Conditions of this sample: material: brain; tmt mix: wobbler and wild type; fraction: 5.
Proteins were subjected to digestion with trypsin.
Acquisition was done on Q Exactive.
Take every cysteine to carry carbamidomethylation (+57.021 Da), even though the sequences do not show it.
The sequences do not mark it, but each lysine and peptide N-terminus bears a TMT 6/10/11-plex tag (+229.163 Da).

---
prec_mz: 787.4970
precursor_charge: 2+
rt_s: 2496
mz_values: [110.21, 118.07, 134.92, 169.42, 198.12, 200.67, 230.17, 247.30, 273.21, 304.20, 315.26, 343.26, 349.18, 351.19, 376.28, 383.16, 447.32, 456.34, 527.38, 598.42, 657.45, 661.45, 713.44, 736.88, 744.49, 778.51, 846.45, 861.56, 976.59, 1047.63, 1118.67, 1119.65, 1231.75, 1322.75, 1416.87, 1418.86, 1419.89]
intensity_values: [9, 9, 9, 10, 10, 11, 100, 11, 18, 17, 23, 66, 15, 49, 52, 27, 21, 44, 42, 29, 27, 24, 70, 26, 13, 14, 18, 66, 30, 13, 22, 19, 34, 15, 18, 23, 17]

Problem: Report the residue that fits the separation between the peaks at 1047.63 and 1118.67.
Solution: It works out to 71.04, which fits alanine (A) (residue mass 71.04).

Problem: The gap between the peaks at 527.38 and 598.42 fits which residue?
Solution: The gap comes to 71.04. The residue that fits is alanine (A), residue mass 71.04.

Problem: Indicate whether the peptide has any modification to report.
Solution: Yes. Present: deamidation on N5.

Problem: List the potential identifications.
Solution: {"IIAAN(+0.98)SITLAK": "almost certain, 99%"}

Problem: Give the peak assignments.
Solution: 376.28 is y1; 447.32 is y2; 661.45 is y4; 861.56 is y6; 976.59 is y7; 1047.63 is y8; 1118.67 is y9; 1231.75 is y10; 343.26 is b1; 456.34 is b2; 527.38 is b3; 598.42 is b4; 713.44 is b5; 315.26 is a1; 778.51 is parent-18^2; 230.17 is whole tag

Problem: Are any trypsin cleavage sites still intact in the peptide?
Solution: No.

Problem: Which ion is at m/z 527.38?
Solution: Ion b3 is the peak at m/z 527.38: the first 3 residues (IIA), charge 1+.

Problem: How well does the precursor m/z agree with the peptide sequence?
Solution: Calculated m/z: 787.5001; error: -3.9 ppm.